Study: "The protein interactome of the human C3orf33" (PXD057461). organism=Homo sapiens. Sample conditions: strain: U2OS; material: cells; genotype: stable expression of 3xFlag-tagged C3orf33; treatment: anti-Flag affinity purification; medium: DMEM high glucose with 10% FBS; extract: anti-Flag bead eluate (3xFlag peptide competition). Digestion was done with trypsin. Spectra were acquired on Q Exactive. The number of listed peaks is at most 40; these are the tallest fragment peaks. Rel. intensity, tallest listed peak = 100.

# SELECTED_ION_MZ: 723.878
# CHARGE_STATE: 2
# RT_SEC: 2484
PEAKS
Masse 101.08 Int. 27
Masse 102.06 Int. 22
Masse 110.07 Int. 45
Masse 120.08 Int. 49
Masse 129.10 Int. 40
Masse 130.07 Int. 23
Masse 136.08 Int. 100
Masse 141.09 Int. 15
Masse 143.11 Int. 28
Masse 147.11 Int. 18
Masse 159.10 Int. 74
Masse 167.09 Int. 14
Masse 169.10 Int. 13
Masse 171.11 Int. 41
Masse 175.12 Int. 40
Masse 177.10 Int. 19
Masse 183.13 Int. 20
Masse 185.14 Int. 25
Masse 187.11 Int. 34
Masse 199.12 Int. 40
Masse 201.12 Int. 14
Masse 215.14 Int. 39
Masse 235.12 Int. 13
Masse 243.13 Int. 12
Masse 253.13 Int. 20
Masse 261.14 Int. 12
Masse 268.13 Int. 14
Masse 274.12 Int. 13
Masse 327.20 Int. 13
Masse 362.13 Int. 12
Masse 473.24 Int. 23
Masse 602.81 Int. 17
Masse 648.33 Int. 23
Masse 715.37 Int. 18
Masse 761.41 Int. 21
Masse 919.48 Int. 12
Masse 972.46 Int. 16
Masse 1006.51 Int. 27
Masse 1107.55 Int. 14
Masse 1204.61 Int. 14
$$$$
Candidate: ELPTSSAISSALDR (confidence 99%)
Bonds covered: 7 of 13
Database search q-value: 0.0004
Protein match: Tyrosine-protein phosphatase non-receptor type 13 (PTPN13, Q12923)
Location: 367-380
Species: Homo sapiens
Order taken from the database: E1-L2, S6-A7, S9-D13
Peak annotations: 102.06: a(1), 175.12: y(1), 215.14: a(2), 243.13: b(2), 602.81: y(12)++, 648.33: y(6), 715.37: precursor-NH3++, 761.41: y(7), 919.48: y(9), 1006.51: y(10), 1107.55: y(11), 1204.61: y(12)